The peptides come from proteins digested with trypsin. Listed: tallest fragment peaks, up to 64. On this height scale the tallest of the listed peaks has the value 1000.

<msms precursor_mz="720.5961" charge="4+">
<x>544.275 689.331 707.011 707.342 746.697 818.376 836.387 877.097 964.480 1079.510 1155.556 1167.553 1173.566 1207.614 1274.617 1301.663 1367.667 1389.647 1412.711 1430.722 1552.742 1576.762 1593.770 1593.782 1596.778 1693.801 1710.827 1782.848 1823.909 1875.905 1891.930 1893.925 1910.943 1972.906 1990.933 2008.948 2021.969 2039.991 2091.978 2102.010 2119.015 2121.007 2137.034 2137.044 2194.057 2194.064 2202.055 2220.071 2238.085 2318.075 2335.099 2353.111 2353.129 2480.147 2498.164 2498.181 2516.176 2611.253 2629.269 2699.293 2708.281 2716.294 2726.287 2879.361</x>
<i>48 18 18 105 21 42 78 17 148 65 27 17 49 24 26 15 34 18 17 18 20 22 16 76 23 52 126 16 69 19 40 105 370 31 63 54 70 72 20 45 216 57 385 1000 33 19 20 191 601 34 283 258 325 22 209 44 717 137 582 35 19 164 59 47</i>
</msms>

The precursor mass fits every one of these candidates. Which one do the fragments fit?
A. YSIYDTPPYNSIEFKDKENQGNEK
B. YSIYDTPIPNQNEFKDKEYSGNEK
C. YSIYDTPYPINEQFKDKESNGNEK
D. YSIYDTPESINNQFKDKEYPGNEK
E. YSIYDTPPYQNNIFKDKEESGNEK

Candidate D: YSIYDTPESINNQFKDKEYPGNEK. Counting the matched b and y ions gives 11 for A, 10 for B, 10 for C, 19 for D and 10 for E.

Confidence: very high, 99%
Marked peaks:
544.275	y5
689.331	y6-H2O
707.342	y6
746.697	y19³⁺
818.376	y7-H2O
836.387	y7
877.097	y22³⁺
964.480	y8
1079.510	y9
1207.614	y10
1596.778	y13
1693.801	y14-NH3
1710.827	y14
1782.848	b15-H2O
1823.909	y15
1893.925	y16-NH3
1910.943	y16
2021.969	y17-H2O
2039.991	y17
2119.015	y18-H2O
2137.034	y18
2220.071	y19-H2O
2238.085	y19
2318.075	b19-H2O
2335.099	y20-H2O
2353.111	y20
2498.164	y21-H2O
2516.176	y21
2611.253	y22-H2O
2629.269	y22
2699.293	y23-NH3
2716.294	y23
2879.361	p